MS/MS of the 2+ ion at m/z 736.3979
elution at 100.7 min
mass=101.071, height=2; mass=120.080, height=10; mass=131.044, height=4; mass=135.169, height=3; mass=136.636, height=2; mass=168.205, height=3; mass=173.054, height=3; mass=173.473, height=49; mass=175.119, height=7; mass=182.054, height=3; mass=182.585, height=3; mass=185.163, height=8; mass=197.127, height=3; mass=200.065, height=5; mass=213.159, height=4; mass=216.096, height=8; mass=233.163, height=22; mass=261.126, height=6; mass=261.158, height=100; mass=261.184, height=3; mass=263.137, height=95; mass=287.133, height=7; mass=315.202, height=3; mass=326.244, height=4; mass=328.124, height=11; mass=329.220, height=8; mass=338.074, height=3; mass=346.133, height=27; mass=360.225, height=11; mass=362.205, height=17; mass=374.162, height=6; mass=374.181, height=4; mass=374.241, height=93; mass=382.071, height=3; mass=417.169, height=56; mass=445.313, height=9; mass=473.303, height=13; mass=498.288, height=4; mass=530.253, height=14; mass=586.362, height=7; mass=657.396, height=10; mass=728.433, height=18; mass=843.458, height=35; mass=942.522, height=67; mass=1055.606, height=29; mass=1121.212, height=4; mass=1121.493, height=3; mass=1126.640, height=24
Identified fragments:
  175.119 y1
  586.362 y5
  657.396 y6
  728.433 y7
  843.458 y8
  942.522 y9
  1055.606 y10
  1126.640 y11
  131.044 b1
  346.133 b3
  417.169 b4
  530.253 b5
  200.065 b2-H2O
  328.124 b3-H2O
  287.133 int SQA
  101.071 Imm-Q
Ranking: {"(carb)-SSQAIVDAALNALR": "85%", "another sequence or form": "15%"}
Calculated monoisotopic mass: 1470.7791 Da
Error: +1.5 ppm
Intensity explained: 39%
Backbone bonds with an ion: 9 of 13
Precursor neutral mass: 1470.781 Da

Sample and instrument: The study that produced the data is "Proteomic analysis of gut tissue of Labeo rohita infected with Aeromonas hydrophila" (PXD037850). This one is from Labeo rohita. Proteomic comparison of intestine tissue of Labeo rohita (rohu) infected with Aeromonas hydrophila versus PBS-injected controls, sampled 48 hours after challenge. Label-free discovery proteomics on four pooled samples per group, with targeted SRM validation. Sample conditions: material: intestine tissue; treatment: vehicle (PBS injection); time: 48 hours post infection. Proteolytic enzyme: trypsin. The peptide ions were fragmented by HCD; the mass spectrometer was Orbitrap Fusion.